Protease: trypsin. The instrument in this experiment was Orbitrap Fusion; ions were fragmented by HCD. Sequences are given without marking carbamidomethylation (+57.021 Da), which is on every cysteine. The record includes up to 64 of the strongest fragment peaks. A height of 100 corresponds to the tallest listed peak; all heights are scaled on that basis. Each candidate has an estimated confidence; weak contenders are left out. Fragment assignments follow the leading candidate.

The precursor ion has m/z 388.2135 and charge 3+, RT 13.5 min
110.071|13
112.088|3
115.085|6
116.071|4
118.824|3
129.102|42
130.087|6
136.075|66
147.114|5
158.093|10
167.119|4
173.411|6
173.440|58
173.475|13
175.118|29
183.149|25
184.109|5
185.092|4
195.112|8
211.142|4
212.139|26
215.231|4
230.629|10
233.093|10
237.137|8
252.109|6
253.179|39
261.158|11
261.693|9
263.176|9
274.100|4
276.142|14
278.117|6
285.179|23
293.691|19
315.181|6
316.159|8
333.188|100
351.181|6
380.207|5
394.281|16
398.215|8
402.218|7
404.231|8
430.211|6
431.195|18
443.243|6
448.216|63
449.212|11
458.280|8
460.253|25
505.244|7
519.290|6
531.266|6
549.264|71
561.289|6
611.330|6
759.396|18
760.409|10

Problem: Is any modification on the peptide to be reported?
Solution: Yes, the peptide bears oxidation on M2 and deamidation on N7.

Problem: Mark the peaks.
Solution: {"imm(R-NH3)": 112.088, "y1-NH3": 158.093, "y1": 175.118, "b2-CH4SO": 212.139, "b2": 276.142, "y3-H2O": 315.181, "y3-NH3": 316.159, "y3": 333.188, "y7 2+": 380.207, "b3": 404.231, "y4-H2O": 430.211, "y4-NH3": 431.195, "y4": 448.216, "y5": 549.264, "y7": 759.396}

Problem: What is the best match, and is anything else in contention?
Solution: KM(ox)KPITN(deam)GTR
Match confidence: confident

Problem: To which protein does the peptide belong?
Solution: Large ribosomal subunit protein uL2 (rplB, Q8RIF8), residues 5 to 14.